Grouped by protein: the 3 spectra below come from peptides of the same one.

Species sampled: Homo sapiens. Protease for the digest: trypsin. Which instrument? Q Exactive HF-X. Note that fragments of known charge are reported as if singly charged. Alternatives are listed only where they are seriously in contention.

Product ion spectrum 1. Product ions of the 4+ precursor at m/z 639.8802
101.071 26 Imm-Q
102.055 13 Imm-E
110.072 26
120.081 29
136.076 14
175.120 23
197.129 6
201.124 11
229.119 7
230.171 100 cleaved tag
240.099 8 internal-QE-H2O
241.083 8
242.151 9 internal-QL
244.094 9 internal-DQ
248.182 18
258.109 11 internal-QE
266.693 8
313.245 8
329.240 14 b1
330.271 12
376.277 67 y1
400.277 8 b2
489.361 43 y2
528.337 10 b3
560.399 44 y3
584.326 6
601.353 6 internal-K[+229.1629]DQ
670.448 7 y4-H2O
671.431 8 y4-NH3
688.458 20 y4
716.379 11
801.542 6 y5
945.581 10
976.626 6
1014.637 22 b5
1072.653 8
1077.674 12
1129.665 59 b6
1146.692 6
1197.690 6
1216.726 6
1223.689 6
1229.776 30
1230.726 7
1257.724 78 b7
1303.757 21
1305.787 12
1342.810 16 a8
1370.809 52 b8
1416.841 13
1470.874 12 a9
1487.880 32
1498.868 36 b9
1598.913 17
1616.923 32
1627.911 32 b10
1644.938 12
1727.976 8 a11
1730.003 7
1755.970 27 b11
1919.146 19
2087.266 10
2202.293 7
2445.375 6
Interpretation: [+229.1629]-VAQEK[+229.1629]DQLQEQLQALK[+229.1629] (confidence 99%)

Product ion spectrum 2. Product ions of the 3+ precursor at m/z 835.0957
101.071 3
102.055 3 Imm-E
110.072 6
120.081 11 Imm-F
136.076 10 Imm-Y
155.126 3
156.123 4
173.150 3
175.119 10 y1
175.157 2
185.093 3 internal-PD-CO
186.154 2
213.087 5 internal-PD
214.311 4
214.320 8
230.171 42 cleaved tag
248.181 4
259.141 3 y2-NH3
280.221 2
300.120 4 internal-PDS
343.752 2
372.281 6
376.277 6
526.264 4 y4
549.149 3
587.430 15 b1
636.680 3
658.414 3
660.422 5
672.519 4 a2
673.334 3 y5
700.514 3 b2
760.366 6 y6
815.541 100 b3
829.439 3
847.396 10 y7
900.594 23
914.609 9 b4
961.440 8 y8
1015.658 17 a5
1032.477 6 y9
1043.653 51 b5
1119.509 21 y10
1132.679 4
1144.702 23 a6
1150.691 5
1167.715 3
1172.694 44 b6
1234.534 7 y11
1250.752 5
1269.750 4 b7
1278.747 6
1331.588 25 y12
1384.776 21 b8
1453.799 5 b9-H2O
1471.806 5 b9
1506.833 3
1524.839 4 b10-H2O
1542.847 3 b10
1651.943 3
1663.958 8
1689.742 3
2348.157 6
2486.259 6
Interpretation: [+229.1629]-K[+229.1629]LDVEEPDSANSSFYSTR (confidence 99%)

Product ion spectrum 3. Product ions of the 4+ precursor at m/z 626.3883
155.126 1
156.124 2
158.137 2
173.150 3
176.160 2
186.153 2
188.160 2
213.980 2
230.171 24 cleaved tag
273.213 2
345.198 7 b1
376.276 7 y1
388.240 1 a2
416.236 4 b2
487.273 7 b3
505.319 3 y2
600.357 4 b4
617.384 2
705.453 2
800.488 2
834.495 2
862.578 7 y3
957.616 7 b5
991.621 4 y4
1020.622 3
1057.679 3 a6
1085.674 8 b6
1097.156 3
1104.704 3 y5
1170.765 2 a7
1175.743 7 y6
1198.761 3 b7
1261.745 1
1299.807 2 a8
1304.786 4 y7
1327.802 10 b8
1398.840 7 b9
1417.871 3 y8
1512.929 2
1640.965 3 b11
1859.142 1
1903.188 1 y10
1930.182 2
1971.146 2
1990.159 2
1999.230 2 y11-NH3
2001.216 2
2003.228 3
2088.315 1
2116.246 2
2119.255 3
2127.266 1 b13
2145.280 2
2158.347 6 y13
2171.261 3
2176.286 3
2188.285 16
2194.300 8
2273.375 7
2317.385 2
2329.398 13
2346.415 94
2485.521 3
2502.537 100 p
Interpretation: [+229.1629]-DAALK[+229.1629]QLEALEK[+229.1629]EK[+229.1629] (confidence 99%)

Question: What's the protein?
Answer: Nuclear mitotic apparatus protein 1 (NUMA1, Q14980).